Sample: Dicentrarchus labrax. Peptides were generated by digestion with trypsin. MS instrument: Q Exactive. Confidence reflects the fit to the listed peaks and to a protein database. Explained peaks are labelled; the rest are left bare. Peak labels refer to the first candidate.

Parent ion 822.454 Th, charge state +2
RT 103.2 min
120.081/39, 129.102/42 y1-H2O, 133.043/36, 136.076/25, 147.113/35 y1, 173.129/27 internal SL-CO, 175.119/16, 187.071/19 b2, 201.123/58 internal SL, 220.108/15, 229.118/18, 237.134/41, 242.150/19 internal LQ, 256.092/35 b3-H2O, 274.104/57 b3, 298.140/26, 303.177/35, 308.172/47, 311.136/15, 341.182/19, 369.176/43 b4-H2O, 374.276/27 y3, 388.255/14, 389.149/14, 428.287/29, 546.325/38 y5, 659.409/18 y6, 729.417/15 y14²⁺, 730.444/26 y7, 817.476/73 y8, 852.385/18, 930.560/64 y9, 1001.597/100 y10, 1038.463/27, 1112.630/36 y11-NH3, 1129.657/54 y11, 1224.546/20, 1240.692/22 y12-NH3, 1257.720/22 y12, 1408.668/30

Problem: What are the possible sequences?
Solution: ADSLQQALSALGDKVK (99%)

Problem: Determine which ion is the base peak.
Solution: The identity of the m/z 1001.597 peak is y10: the last 10 residues (ALSALGDKVK), charge 1+.

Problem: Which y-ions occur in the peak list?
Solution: y1, y3, y5, y6, y7, y8, y9, y10, y11, y12 and y14.

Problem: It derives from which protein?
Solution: Alanine--tRNA ligase (AARS, A0A8C4ETP0), residues 803 to 818.